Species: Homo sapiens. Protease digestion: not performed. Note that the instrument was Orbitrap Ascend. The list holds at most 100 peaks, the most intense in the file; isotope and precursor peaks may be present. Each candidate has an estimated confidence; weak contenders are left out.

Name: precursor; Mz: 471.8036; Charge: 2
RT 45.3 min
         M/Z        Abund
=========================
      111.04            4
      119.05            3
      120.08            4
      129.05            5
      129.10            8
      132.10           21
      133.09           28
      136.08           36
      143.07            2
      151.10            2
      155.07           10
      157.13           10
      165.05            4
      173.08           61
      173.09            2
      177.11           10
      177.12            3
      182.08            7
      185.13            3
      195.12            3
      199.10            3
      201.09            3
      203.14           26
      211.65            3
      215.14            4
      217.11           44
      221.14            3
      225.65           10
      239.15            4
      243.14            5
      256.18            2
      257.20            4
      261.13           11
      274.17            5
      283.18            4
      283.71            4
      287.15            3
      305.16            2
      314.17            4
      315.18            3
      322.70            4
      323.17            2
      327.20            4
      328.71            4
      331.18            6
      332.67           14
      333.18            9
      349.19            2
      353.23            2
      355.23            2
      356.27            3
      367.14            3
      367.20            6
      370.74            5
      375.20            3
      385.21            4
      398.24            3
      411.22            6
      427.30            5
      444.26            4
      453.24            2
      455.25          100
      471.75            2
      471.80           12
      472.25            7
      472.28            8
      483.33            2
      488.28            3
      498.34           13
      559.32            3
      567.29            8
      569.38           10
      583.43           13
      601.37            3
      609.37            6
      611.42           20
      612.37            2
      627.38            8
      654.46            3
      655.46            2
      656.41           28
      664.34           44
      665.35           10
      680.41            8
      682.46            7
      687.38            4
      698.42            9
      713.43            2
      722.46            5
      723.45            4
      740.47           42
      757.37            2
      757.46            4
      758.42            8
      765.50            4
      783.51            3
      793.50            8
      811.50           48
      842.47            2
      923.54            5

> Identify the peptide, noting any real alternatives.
{"KKVAAIEAL": "99%"}

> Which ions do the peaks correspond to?
811.50 b8, 740.47 b7, 203.14 y2, 132.10 y1, 611.42 b6, 583.43 a6, 498.34 b5, 471.80 precursor(2+), 793.50 b8-H2O, 427.30 b4, 722.46 b7-H2O, 370.74 b7(2+), 385.21 internal-AAIE, 314.17 y3-H2O, 257.20 b2, 783.51 a8, 185.13 y2-H2O, 356.27 b3, 355.23 internal-VAAI

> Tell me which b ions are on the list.
b2, b3, b4, b5, b6, b7 and b8.